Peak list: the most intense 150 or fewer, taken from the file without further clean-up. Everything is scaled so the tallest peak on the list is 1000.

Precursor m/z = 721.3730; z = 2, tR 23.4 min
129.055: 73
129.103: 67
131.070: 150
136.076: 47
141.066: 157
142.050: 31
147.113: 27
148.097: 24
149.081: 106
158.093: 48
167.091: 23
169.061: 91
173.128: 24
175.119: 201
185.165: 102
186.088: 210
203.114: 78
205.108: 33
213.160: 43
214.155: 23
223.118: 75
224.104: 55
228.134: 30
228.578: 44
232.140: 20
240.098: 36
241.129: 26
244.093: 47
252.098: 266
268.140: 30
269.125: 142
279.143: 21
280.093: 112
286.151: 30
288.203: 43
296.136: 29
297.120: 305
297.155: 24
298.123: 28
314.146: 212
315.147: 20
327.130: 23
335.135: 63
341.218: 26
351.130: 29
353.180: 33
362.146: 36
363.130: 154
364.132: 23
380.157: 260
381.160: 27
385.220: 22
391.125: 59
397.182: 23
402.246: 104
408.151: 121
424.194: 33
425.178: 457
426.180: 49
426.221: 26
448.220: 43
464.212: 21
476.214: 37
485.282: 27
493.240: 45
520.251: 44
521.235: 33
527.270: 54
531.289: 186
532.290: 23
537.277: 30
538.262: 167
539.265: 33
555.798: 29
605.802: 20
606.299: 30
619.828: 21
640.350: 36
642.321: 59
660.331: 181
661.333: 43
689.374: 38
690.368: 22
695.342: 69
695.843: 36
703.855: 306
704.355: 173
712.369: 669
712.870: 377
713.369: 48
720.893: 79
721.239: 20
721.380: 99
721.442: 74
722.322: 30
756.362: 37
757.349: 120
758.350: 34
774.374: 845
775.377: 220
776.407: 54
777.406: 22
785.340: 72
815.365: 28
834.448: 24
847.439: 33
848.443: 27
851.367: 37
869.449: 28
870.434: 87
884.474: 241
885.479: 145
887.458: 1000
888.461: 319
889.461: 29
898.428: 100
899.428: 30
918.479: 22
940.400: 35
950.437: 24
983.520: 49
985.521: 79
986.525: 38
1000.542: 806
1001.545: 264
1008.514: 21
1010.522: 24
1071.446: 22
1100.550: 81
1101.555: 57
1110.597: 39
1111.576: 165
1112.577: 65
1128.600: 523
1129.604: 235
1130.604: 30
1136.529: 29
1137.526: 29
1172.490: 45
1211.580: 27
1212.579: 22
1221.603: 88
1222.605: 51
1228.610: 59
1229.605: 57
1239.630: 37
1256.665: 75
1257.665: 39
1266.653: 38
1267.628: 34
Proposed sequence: (+57.02)-QQQLLNEENLR
Probability: 0.70
Other possibilities: another sequence or form [0.30]
Explained peaks: 158.093 = a1 | 175.119 = y1 | 186.088 = b1 | 228.134 = int(LN) | 244.093 = int(NE) | 286.151 = a2 | 288.203 = y2 | 296.136 = b2-H2O | 297.120 = b2-NH3 | 298.123 = b2-NH3 13C | 314.146 = b2 | 315.147 = b2 13C | 341.218 = int(LLN) | 385.220 = y3-NH3 | 402.246 = y3 | 424.194 = b3-H2O | 425.178 = b3-NH3 | 426.180 = b3-NH3 13C | 531.289 = y4 | 532.290 = y4 13C | 537.277 = b4-H2O | 538.262 = b4-NH3 | 539.265 = b4-NH3 13C | 555.798 = y9-H2O^2 | 619.828 = y10-H2O^2 | 642.321 = y5-H2O | 660.331 = y5 | 661.333 = y5 13C | 712.369 = precursor-H2O^2 | 712.870 = precursor-H2O^2 13C | 713.369 = precursor-H2O^2 13C2 | 756.362 = y6-H2O | 757.349 = y6-NH3 | 758.350 = y6-NH3 13C | 774.374 = y6 | 775.377 = y6 13C | 869.449 = y7-H2O | 870.434 = y7-NH3 | 887.458 = y7 | 888.461 = y7 13C | 889.461 = y7 13C2 | 983.520 = y8-NH3 | 1000.542 = y8 | 1001.545 = y8 13C | 1110.597 = y9-H2O | 1111.576 = y9-NH3 | 1112.577 = y9-NH3 13C | 1128.600 = y9 | 1129.604 = y9 13C | 1130.604 = y9 13C2 | 1136.529 = b9-H2O | 1137.526 = b9-NH3 | 1239.630 = y10-NH3 | 1256.665 = y10 | 1257.665 = y10 13C | 1267.628 = b10

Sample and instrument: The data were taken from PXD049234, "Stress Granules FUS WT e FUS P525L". Origin (species): Homo sapiens. For digestion, trypsin was used. Data were collected with HCD fragmentation on Orbitrap Exploris 480.